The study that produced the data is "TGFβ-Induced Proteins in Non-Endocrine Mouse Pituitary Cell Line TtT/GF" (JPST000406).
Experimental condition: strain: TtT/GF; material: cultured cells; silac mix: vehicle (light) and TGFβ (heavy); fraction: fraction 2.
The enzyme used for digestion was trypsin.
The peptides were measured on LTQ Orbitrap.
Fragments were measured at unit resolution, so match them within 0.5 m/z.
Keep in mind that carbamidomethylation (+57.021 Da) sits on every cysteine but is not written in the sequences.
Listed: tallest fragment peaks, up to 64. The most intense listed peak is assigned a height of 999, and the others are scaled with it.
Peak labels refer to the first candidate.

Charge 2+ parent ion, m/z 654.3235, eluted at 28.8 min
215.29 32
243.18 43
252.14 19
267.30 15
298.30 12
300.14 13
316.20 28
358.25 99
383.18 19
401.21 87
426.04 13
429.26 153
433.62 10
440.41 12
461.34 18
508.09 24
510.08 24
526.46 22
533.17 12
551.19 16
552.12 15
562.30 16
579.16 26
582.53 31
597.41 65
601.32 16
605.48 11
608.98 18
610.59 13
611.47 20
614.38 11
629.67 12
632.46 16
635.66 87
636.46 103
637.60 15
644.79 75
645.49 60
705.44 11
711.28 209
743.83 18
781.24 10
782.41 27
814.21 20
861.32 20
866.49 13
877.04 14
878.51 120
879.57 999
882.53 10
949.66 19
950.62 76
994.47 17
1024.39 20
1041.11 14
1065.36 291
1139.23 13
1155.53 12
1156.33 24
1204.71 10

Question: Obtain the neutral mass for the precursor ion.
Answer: Take the m/z, subtract 1.00728, multiply what remains by 2, and you get 1306.632 Da.

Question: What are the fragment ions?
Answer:
  711.28 y7
  782.41 y8 +A
  879.57 y9 +P
  950.62 y10 +A
  1065.36 y11 +D
  243.18 b2 +IE
  358.25 b3 +D
  429.26 b4 +A
  526.46 b5 +P
  508.09 b5-H2O
  579.16 b6-H2O
  215.29 a2
  401.21 a4
  645.49 parent-H2O(2+)

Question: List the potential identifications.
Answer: IEDAPAPSTSADK[+6.0201]
Probability: 0.99

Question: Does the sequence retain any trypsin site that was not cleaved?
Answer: None were missed.